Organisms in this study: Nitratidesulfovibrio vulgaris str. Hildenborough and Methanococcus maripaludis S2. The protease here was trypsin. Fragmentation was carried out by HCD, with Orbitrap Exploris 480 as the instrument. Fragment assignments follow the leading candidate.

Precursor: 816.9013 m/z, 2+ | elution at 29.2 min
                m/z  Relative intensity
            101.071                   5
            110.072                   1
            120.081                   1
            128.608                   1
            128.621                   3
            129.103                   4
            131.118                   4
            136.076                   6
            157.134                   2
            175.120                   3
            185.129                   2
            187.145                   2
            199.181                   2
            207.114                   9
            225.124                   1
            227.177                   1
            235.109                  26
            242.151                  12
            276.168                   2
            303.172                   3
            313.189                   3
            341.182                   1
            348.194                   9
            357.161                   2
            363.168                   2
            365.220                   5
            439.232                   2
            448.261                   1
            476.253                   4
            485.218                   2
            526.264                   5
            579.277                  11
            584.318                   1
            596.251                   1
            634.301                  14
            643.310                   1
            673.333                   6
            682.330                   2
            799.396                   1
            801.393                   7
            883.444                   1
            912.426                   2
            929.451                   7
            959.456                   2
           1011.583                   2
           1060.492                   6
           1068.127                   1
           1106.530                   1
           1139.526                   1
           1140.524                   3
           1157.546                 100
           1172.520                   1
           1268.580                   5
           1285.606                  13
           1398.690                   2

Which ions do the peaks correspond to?
y1 = 175.120, y2 = 276.168, y3 = 439.232, y4 = 526.264, y5 = 673.333, y6 = 801.393, y7 = 929.451, y8 = 1060.492, y9 = 1157.546, y9(2+) = 579.277, y10 = 1285.606, y10(2+) = 643.310, y11 = 1398.690, b2 = 235.109, b3 = 348.194, b4 = 476.253, y7-NH3 = 912.426, y9-H2O = 1139.526, y9-NH3 = 1140.524, y10-NH3 = 1268.580, y10-H2O(2+) = 634.301, a2 = 207.114, a4 = 448.261, int. AI-CO = 157.134, int. AI = 185.129, int. IQ = 242.151, int. AIQ = 313.189, int. QPM = 357.161, int. QFS = 363.168, int. QPMQ = 485.218, imm Q = 101.071, imm F = 120.081, imm Y = 136.076

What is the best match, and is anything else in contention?
YAIQPMQQFSYTR [very high, 99%]

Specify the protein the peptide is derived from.
HTH OST-type domain-containing protein (DVU_0091, Q72FX2, Nitratidesulfovibrio vulgaris), residues 54 to 66.